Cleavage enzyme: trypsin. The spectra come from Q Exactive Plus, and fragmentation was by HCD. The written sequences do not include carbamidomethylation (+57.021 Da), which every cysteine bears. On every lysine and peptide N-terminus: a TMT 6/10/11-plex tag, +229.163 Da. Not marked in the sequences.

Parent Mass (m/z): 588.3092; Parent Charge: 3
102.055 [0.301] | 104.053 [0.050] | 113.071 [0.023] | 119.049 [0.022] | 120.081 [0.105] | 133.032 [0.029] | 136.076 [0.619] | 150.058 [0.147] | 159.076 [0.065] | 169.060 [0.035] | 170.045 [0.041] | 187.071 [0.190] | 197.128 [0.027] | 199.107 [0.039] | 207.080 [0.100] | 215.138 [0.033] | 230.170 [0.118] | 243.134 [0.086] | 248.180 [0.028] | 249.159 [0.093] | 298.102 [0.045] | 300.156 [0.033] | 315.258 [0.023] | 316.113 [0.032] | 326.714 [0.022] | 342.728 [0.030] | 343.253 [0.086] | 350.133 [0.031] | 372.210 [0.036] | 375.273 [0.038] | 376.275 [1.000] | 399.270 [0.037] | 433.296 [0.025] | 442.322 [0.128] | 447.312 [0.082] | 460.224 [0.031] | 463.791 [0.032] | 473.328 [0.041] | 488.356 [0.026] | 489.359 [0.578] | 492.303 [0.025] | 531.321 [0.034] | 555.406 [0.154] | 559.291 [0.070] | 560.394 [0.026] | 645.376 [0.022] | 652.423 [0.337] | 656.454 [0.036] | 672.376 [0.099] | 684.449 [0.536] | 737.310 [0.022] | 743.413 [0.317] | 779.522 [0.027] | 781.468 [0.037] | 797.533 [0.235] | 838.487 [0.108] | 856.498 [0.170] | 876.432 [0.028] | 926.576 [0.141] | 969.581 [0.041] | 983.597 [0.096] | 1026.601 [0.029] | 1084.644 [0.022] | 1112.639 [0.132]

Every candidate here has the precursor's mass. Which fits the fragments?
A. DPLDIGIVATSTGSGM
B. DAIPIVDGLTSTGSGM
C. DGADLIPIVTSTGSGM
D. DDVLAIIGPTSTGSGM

DDVLAIIGPTSTGSGM, listed as D. Looking at matched b and y ions, we get 2 for A, 2 for B, 2 for C and 10 for D.

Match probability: 0.99
Annotation: 104.053 imm(M), 150.058 y1, 207.080 y2, 230.170 intact tag, 460.224 b2, 559.291 b3, 672.376 b4, 737.310 y8, 743.413 b5, 838.487 b6-H2O, 856.498 b6, 969.581 b7, 1026.601 b8